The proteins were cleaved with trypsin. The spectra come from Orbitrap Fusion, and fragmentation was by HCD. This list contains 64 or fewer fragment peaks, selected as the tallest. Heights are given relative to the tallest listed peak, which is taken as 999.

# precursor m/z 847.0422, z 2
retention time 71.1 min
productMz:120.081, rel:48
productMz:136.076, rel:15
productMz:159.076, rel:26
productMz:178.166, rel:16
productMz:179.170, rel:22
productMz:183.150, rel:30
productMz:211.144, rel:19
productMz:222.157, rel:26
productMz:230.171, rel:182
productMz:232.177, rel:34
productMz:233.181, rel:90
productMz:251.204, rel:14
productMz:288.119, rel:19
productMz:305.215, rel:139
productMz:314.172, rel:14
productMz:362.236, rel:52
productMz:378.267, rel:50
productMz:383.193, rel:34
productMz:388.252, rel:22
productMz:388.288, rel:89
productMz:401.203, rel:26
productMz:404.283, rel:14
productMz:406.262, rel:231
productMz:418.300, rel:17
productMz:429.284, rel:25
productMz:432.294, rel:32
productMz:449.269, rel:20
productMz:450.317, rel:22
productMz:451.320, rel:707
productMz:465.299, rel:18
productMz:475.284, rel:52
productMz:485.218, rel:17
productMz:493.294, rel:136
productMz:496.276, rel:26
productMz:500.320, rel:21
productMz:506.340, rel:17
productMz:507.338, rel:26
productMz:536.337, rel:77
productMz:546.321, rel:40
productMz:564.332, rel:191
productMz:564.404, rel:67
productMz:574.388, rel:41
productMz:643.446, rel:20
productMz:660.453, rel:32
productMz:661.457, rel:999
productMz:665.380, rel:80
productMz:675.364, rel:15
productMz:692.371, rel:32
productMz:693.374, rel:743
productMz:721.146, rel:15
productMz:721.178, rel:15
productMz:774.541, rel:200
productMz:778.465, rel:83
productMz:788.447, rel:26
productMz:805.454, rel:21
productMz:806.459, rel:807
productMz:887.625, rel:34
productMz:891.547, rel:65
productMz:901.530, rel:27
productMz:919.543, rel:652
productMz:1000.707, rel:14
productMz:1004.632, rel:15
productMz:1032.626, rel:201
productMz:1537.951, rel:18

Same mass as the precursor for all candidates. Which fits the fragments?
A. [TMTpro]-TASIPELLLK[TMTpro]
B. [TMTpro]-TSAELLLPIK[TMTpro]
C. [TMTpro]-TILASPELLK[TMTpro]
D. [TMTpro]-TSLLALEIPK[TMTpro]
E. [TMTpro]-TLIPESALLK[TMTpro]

[TMTpro]-TSAELLLPIK[TMTpro], candidate B. Series b and y, matched ions: 4 for A, 13 for B, 3 for C, 5 for D and 3 for E.

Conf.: very high, 99%
Matched peaks:
661.457,y(3)
806.459,b(5)
693.374,b(4)
451.320,y(1)
919.543,b(6)
406.262,b(1)
1032.626,b(7)
774.541,y(4)
564.332,b(3)
305.215,tag ion
493.294,b(2)
778.465,a(5)
665.380,a(4)
536.337,a(3)
564.404,y(2)
891.547,a(6)
475.284,b(2)-H2O
378.267,a(1)
546.321,b(3)-H2O
887.625,y(5)
183.150,internal LP-CO
901.530,b(6)-H2O
401.203,internal SAEL
159.076,internal SA
788.447,b(5)-H2O
643.446,y(3)-H2O
211.144,internal LP
288.119,internal SAE
465.299,a(2)
1004.632,a(7)
675.364,b(4)-H2O
1000.707,y(6)
314.172,internal AEL